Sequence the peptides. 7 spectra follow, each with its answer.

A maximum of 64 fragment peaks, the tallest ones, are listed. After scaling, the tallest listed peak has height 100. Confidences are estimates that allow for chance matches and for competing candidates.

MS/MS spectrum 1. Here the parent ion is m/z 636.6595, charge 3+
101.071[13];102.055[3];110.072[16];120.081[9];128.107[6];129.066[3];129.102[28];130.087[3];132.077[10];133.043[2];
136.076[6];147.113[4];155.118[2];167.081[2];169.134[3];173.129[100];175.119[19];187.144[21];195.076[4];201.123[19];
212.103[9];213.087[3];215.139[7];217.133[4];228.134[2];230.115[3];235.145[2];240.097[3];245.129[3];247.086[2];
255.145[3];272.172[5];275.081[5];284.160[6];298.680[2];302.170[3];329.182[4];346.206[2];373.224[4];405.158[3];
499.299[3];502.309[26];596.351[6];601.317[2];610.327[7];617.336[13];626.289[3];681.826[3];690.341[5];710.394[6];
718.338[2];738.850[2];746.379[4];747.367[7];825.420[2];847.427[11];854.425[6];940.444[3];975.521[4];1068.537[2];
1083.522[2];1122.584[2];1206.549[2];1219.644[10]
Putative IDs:
- TVTINC(+57.02)PFKTEN(+0.98)AQKR (probable, 95%)
Mass error: -0.2 ppm
From protein: Polymeric immunoglobulin receptor (PIGR, P01833)
Protein positions: 147-162
Protein's organism: Homo sapiens
Labelled peaks:
101.071[13] = immonium Q;102.055[3] = immonium E;110.072[16] = unassigned;120.081[9] = immonium F;128.107[6] = unassigned;129.066[3] = unassigned;129.102[28] = unassigned;130.087[3] = unassigned;132.077[10] = unassigned;133.043[2] = immonium C(cam);
136.076[6] = unassigned;147.113[4] = unassigned;155.118[2] = unassigned;167.081[2] = unassigned;169.134[3] = unassigned;173.129[100] = a2;175.119[19] = y1;187.144[21] = int(TI-CO);195.076[4] = unassigned;201.123[19] = b2;
212.103[9] = unassigned;213.087[3] = unassigned;215.139[7] = int(TI);217.133[4] = int(PF-CO);228.134[2] = int(IN);230.115[3] = unassigned;235.145[2] = unassigned;240.097[3] = unassigned;245.129[3] = int(PF);247.086[2] = int(NC(+57.02)-CO);
255.145[3] = unassigned;272.172[5] = unassigned;275.081[5] = int(NC(+57.02));284.160[6] = b3-H2O;298.680[2] = unassigned;302.170[3] = b3;329.182[4] = int(TIN);346.206[2] = unassigned;373.224[4] = int(PFK);405.158[3] = int(C(+57.02)PF);
499.299[3] = unassigned;502.309[26] = y4;596.351[6] = unassigned;601.317[2] = y10-H2O^2;610.327[7] = y10^2;617.336[13] = y5;626.289[3] = unassigned;681.826[3] = y11-NH3^2;690.341[5] = y11^2;710.394[6] = unassigned;
718.338[2] = int(PFKTEN(+0.98));738.850[2] = y12-NH3^2;746.379[4] = y6;747.367[7] = y12^2;825.420[2] = unassigned;847.427[11] = y7;854.425[6] = y14^2;940.444[3] = unassigned;975.521[4] = y8;1068.537[2] = unassigned;
1083.522[2] = unassigned;1122.584[2] = y9;1206.549[2] = unassigned;1219.644[10] = y10

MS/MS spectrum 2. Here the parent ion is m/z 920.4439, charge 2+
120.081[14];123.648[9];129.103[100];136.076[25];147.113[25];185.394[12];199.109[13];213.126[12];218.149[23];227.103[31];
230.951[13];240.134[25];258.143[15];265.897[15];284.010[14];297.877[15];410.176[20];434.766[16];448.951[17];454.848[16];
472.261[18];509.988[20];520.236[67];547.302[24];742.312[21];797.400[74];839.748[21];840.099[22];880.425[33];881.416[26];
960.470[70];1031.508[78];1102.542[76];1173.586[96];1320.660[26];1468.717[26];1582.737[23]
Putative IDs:
- KEFDFAAAYSYLDTAK (secure, 99%)
Mass error: +0.3 ppm
From protein: Secernin-3 (SCRN3, Q0VDG4)
Protein positions: 217-232
Protein's organism: Homo sapiens
Labelled peaks:
120.081[14] = immonium F;123.648[9] = unassigned;129.103[100] = y1-H2O;136.076[25] = immonium Y;147.113[25] = y1;185.394[12] = unassigned;199.109[13] = unassigned;213.126[12] = unassigned;218.149[23] = y2;227.103[31] = unassigned;
230.951[13] = unassigned;240.134[25] = b2-H2O;258.143[15] = b2;265.897[15] = unassigned;284.010[14] = unassigned;297.877[15] = unassigned;410.176[20] = unassigned;434.766[16] = unassigned;448.951[17] = unassigned;454.848[16] = unassigned;
472.261[18] = unassigned;509.988[20] = unassigned;520.236[67] = b4;547.302[24] = y5;742.312[21] = unassigned;797.400[74] = y7;839.748[21] = unassigned;840.099[22] = unassigned;880.425[33] = b8;881.416[26] = unassigned;
960.470[70] = y8;1031.508[78] = y9;1102.542[76] = y10;1173.586[96] = y11;1320.660[26] = y12;1468.717[26] = unassigned;1582.737[23] = y14

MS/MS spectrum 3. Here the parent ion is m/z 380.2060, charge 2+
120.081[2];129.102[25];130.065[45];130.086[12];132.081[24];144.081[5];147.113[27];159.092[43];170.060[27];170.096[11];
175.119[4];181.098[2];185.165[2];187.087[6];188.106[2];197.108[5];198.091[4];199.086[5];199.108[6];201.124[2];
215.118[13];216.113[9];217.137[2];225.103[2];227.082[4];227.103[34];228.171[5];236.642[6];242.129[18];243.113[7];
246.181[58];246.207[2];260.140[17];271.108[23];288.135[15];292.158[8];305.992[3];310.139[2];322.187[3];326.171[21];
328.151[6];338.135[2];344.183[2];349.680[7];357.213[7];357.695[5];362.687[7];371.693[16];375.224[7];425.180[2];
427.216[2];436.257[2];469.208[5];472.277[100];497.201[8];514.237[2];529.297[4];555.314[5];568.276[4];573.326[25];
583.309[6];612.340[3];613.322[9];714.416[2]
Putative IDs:
- WTPEVK (secure, 99%)
Mass error: +1.5 ppm
Labelled peaks:
120.081[2] = unassigned;129.102[25] = y1-H2O;130.065[45] = unassigned;130.086[12] = y1-NH3;132.081[24] = unassigned;144.081[5] = unassigned;147.113[27] = y1;159.092[43] = immonium W;170.060[27] = unassigned;170.096[11] = unassigned;
175.119[4] = unassigned;181.098[2] = int(TP-H2O);185.165[2] = unassigned;187.087[6] = unassigned;188.106[2] = unassigned;197.108[5] = unassigned;198.091[4] = unassigned;199.086[5] = unassigned;199.108[6] = int(TP);201.124[2] = unassigned;
215.118[13] = unassigned;216.113[9] = unassigned;217.137[2] = unassigned;225.103[2] = unassigned;227.082[4] = unassigned;227.103[34] = int(PE);228.171[5] = y2-H2O;236.642[6] = y4^2;242.129[18] = unassigned;243.113[7] = unassigned;
246.181[58] = y2;246.207[2] = unassigned;260.140[17] = a2;271.108[23] = unassigned;288.135[15] = b2;292.158[8] = unassigned;305.992[3] = unassigned;310.139[2] = int(TPE-H2O);322.187[3] = unassigned;326.171[21] = int(PEV);
328.151[6] = int(TPE);338.135[2] = unassigned;344.183[2] = unassigned;349.680[7] = unassigned;357.213[7] = y3-H2O;357.695[5] = unassigned;362.687[7] = unassigned;371.693[16] = p-NH3^2;375.224[7] = y3;425.180[2] = unassigned;
427.216[2] = int(TPEV);436.257[2] = unassigned;469.208[5] = unassigned;472.277[100] = y4;497.201[8] = unassigned;514.237[2] = unassigned;529.297[4] = unassigned;555.314[5] = y5-H2O;568.276[4] = unassigned;573.326[25] = y5;
583.309[6] = unassigned;612.340[3] = unassigned;613.322[9] = unassigned;714.416[2] = unassigned

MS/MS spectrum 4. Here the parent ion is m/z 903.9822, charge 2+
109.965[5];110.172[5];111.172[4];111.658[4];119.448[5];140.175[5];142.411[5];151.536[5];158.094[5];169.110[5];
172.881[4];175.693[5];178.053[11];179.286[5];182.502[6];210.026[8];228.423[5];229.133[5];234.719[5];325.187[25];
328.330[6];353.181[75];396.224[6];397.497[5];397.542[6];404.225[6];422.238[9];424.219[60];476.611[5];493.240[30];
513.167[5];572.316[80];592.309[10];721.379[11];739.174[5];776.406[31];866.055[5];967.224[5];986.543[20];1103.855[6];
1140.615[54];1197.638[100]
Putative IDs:
- (-17.03)-QLGAASVGPGPLGFPATQR (probable, 90%)
Mass error: +4.1 ppm
From protein: Uncharacterized protein C14orf93 (C14orf93, Q9H972)
Protein positions: 161-179
Protein's organism: Homo sapiens
Labelled peaks:
109.965[5] = unassigned;110.172[5] = unassigned;111.172[4] = unassigned;111.658[4] = unassigned;119.448[5] = unassigned;140.175[5] = unassigned;142.411[5] = unassigned;151.536[5] = unassigned;158.094[5] = y1-NH3;169.110[5] = unassigned;
172.881[4] = unassigned;175.693[5] = unassigned;178.053[11] = unassigned;179.286[5] = unassigned;182.502[6] = unassigned;210.026[8] = unassigned;228.423[5] = unassigned;229.133[5] = unassigned;234.719[5] = unassigned;325.187[25] = a4;
328.330[6] = unassigned;353.181[75] = b4;396.224[6] = a5;397.497[5] = unassigned;397.542[6] = unassigned;404.225[6] = y3;422.238[9] = int(PGPLG);424.219[60] = b5;476.611[5] = unassigned;493.240[30] = b6-H2O;
513.167[5] = unassigned;572.316[80] = y5;592.309[10] = b7-H2O;721.379[11] = unassigned;739.174[5] = unassigned;776.406[31] = y7;866.055[5] = unassigned;967.224[5] = unassigned;986.543[20] = y9;1103.855[6] = unassigned;
1140.615[54] = y11;1197.638[100] = y12

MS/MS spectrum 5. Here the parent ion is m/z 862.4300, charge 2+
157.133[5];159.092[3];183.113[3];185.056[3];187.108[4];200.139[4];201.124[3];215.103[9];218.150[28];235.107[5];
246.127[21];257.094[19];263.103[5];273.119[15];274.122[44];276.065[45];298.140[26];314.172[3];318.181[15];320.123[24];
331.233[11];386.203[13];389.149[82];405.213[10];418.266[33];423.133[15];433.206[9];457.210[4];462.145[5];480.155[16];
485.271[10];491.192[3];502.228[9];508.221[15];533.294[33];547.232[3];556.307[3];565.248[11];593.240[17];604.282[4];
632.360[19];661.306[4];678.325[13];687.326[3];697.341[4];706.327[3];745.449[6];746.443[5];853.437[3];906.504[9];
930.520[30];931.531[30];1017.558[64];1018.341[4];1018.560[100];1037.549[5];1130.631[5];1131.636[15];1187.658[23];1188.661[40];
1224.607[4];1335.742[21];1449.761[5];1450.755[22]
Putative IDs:
- LC(+57.02)DFGISGQLVDSIAK at M+1 (probable, 90%)
From protein: Dual specificity mitogen-activated protein kinase kinase 4 (MAP2K4, P45985)
Protein positions: 245-260
Protein's organism: Homo sapiens
Labelled peaks:
157.133[5] = unassigned;159.092[3] = unassigned;183.113[3] = unassigned;185.056[3] = unassigned;187.108[4] = int(VD-CO);200.139[4] = y2-H2O;201.124[3] = y2-NH3;215.103[9] = int(VD);218.150[28] = y2;235.107[5] = int(DF-CO);
246.127[21] = a2;257.094[19] = unassigned;263.103[5] = int(DF);273.119[15] = int(SGQ);274.122[44] = b2;276.065[45] = int(C(+57.02)D);298.140[26] = unassigned;314.172[3] = unassigned;318.181[15] = int(FGI);320.123[24] = int(DFG);
331.233[11] = y3;386.203[13] = int(ISGQ);389.149[82] = b3;405.213[10] = int(FGIS);418.266[33] = y4;423.133[15] = int(C(+57.02)DF);433.206[9] = int(DFGI);457.210[4] = unassigned;462.145[5] = unassigned;480.155[16] = int(C(+57.02)DFG);
485.271[10] = unassigned;491.192[3] = unassigned;502.228[9] = unassigned;508.221[15] = unassigned;533.294[33] = y5;547.232[3] = unassigned;556.307[3] = unassigned;565.248[11] = a5;593.240[17] = b5;604.282[4] = unassigned;
632.360[19] = y6;661.306[4] = unassigned;678.325[13] = a6;687.326[3] = unassigned;697.341[4] = unassigned;706.327[3] = b6;745.449[6] = y7;746.443[5] = unassigned;853.437[3] = p-NH3^2;906.504[9] = unassigned;
930.520[30] = y9;931.531[30] = y9 13C;1017.558[64] = y10;1018.341[4] = unassigned;1018.560[100] = y10 13C;1037.549[5] = unassigned;1130.631[5] = y11;1131.636[15] = y11 13C;1187.658[23] = y12;1188.661[40] = y12 13C;
1224.607[4] = unassigned;1335.742[21] = unassigned;1449.761[5] = y14;1450.755[22] = y14 13C

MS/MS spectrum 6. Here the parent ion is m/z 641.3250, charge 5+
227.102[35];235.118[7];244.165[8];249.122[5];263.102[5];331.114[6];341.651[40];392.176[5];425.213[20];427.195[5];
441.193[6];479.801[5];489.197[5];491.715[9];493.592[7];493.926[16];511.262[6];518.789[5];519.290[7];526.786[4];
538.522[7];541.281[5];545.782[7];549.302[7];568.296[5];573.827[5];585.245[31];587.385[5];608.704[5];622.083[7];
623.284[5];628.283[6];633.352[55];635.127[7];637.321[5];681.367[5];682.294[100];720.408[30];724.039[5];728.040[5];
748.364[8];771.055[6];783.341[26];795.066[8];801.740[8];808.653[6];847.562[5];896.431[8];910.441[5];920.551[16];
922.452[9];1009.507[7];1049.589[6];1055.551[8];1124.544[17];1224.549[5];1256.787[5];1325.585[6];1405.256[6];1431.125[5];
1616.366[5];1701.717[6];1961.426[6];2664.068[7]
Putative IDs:
- VLPEFDTPGHTLSWGKGQKDLLTPC(+57.02)YSR (probable, 90%)
Mass error: -1.0 ppm
From protein: Beta-hexosaminidase subunit beta (HEXB, P07686)
Protein positions: 285-312
Protein's organism: Homo sapiens
Labelled peaks:
227.102[35] = unassigned;235.118[7] = unassigned;244.165[8] = unassigned;249.122[5] = unassigned;263.102[5] = unassigned;331.114[6] = unassigned;341.651[40] = y5^2;392.176[5] = y6^2;425.213[20] = y3;427.195[5] = unassigned;
441.193[6] = unassigned;479.801[5] = unassigned;489.197[5] = int(PEFD);491.715[9] = unassigned;493.592[7] = unassigned;493.926[16] = unassigned;511.262[6] = unassigned;518.789[5] = unassigned;519.290[7] = unassigned;526.786[4] = unassigned;
538.522[7] = unassigned;541.281[5] = unassigned;545.782[7] = unassigned;549.302[7] = unassigned;568.296[5] = unassigned;573.827[5] = unassigned;585.245[31] = y4;587.385[5] = unassigned;608.704[5] = unassigned;622.083[7] = unassigned;
623.284[5] = unassigned;628.283[6] = unassigned;633.352[55] = unassigned;635.127[7] = unassigned;637.321[5] = unassigned;681.367[5] = unassigned;682.294[100] = y5;720.408[30] = unassigned;724.039[5] = unassigned;728.040[5] = unassigned;
748.364[8] = unassigned;771.055[6] = unassigned;783.341[26] = y6;795.066[8] = unassigned;801.740[8] = unassigned;808.653[6] = unassigned;847.562[5] = unassigned;896.431[8] = y7;910.441[5] = unassigned;920.551[16] = unassigned;
922.452[9] = unassigned;1009.507[7] = y8;1049.589[6] = unassigned;1055.551[8] = y18^2;1124.544[17] = y9;1224.549[5] = unassigned;1256.787[5] = unassigned;1325.585[6] = unassigned;1405.256[6] = unassigned;1431.125[5] = unassigned;
1616.366[5] = unassigned;1701.717[6] = unassigned;1961.426[6] = unassigned;2664.068[7] = unassigned

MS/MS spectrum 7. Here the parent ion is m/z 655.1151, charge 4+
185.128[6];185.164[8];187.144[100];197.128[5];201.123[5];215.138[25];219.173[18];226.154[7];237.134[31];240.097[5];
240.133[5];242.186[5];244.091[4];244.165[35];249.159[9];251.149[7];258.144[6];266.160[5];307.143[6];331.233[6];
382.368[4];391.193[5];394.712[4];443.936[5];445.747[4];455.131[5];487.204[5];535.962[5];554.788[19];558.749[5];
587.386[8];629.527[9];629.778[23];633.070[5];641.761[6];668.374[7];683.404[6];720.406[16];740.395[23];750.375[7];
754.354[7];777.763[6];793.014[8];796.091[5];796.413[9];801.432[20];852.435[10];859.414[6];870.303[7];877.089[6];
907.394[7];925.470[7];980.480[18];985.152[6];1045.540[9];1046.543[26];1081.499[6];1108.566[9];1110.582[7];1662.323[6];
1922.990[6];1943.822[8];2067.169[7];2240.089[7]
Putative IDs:
- TLALKLQEQEQLLKEGFQKESR at M+1 (probable, 90%)
From protein: Guanylate-binding protein 1 (GBP1, P32455)
Protein positions: 549-570
Protein's organism: Homo sapiens
Labelled peaks:
185.128[6] = unassigned;185.164[8] = unassigned;187.144[100] = a2;197.128[5] = b2-H2O;201.123[5] = unassigned;215.138[25] = b2;219.173[18] = unassigned;226.154[7] = unassigned;237.134[31] = unassigned;240.097[5] = unassigned;
240.133[5] = unassigned;242.186[5] = unassigned;244.091[4] = unassigned;244.165[35] = unassigned;249.159[9] = unassigned;251.149[7] = unassigned;258.144[6] = unassigned;266.160[5] = unassigned;307.143[6] = unassigned;331.233[6] = unassigned;
382.368[4] = unassigned;391.193[5] = y3;394.712[4] = unassigned;443.936[5] = unassigned;445.747[4] = unassigned;455.131[5] = unassigned;487.204[5] = unassigned;535.962[5] = unassigned;554.788[19] = y9^2;558.749[5] = unassigned;
587.386[8] = unassigned;629.527[9] = unassigned;629.778[23] = unassigned;633.070[5] = unassigned;641.761[6] = unassigned;668.374[7] = unassigned;683.404[6] = unassigned;720.406[16] = unassigned;740.395[23] = unassigned;750.375[7] = unassigned;
754.354[7] = unassigned;777.763[6] = y19^3;793.014[8] = unassigned;796.091[5] = unassigned;796.413[9] = y13^2;801.432[20] = y20^3;852.435[10] = unassigned;859.414[6] = unassigned;870.303[7] = unassigned;877.089[6] = unassigned;
907.394[7] = unassigned;925.470[7] = unassigned;980.480[18] = y8;985.152[6] = unassigned;1045.540[9] = y17^2;1046.543[26] = unassigned;1081.499[6] = unassigned;1108.566[9] = y9;1110.582[7] = unassigned;1662.323[6] = unassigned;
1922.990[6] = unassigned;1943.822[8] = unassigned;2067.169[7] = unassigned;2240.089[7] = unassigned

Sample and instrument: This sample is of Homo sapiens origin. Protease: trypsin. The peptide ions were fragmented by HCD.